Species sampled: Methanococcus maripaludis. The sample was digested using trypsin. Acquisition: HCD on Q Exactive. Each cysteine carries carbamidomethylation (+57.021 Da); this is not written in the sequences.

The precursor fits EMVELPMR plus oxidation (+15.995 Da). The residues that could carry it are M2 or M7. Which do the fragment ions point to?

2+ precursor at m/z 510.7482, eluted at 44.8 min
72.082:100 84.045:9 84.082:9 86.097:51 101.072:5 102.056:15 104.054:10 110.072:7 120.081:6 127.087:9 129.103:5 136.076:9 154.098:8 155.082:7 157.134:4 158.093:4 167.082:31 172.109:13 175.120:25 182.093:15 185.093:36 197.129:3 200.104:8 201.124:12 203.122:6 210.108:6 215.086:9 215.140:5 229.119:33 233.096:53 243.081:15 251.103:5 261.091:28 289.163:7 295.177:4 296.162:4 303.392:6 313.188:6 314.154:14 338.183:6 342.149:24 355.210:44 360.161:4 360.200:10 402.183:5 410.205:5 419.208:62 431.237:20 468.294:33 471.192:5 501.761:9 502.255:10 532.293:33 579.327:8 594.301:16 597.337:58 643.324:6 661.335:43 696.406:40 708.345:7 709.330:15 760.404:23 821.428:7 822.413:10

Site: M7. Peptide: EMVELPM[Oxidation]R. For y3 at 419.208, y4 at 532.293 and y5 at 661.335, M7 gives a match and placement on M2 gives none.

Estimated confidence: 99%
Ions assigned: {"72.082": "imm. V", "84.045": "imm. E-H2O", "86.097": "imm. L/I", "102.056": "a1", "104.054": "imm. M", "158.093": "y1-NH3", "175.120": "y1", "201.124": "int(VE-CO)", "229.119": "int(VE)", "233.096": "a2", "243.081": "b2-H2O", "261.091": "b2", "342.149": "b3-H2O", "355.210": "y3-CH4SO", "360.161": "b3", "402.183": "y3-NH3", "419.208": "y3", "468.294": "y4-CH4SO", "471.192": "b4-H2O", "532.293": "y4", "597.337": "y5-CH4SO", "643.324": "y5-H2O", "661.335": "y5", "696.406": "y6-CH4SO", "760.404": "y6"}